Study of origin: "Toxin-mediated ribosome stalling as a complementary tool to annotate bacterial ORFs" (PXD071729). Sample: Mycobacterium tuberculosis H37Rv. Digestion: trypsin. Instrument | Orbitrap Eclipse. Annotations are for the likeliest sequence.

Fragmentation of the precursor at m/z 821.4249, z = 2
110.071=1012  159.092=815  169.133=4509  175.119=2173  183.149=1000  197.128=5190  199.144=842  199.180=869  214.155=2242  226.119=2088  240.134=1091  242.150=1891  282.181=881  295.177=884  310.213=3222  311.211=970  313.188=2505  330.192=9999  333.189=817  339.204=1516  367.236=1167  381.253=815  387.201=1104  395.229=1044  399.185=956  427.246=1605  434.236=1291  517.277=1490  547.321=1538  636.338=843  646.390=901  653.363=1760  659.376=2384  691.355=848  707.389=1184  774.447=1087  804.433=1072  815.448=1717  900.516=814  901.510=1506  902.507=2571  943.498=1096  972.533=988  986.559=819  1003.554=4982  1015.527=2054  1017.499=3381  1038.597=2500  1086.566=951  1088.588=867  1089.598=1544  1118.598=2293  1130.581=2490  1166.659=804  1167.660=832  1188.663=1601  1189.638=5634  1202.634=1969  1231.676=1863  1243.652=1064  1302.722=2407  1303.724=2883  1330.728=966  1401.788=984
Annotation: 1017.499: y9 | 1130.581: y10 | 175.119: y1 | 1243.652: y11 | 399.185: b4
Call: SDPVLLGIDDEAKNR
Probability: 90%
PTMs: none
Formula: C69H116N20O26
Explained intensity: 9%
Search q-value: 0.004
Source protein: Probable transcriptional regulatory protein (Probably TetR-family) (Rv3295, P96900)
Position in protein: 117-131
Protein's organism: Mycobacterium tuberculosis
Observed mass: 1640.835 Da
Looks chimeric with: AAPVLWTQQVLTTGR/2 at m/z 820.96, with 240.134: b3 | 333.189: y3 | 339.204: b4 | 434.236: y4 | 547.321: y5 | 646.390: y6 | 774.447: y7 | 902.507: y8 | 1003.554: y9 | 1189.638: y10 | 1302.722: y11 | 1401.788: y12